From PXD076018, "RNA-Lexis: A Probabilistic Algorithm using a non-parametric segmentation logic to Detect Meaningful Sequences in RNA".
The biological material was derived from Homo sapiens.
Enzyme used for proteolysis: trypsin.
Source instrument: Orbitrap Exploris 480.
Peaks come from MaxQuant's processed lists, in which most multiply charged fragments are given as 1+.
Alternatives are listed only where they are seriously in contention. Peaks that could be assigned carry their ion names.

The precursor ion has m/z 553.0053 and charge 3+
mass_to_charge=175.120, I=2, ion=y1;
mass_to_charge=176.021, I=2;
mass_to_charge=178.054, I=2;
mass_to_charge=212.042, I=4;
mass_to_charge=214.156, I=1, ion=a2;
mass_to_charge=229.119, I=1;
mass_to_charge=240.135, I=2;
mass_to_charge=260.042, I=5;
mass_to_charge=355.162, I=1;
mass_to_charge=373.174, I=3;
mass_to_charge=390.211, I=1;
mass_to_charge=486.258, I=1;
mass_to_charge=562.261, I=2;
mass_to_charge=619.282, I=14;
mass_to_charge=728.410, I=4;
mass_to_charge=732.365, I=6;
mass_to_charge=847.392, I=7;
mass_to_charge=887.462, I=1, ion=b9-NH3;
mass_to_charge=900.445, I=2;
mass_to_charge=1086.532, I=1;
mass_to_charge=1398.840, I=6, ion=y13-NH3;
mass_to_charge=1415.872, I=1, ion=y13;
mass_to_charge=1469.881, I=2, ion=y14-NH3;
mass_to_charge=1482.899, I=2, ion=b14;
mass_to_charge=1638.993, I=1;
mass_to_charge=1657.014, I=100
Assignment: [+57.0215]-IAPRPASGPIRPIVR
Estimated probability: 30%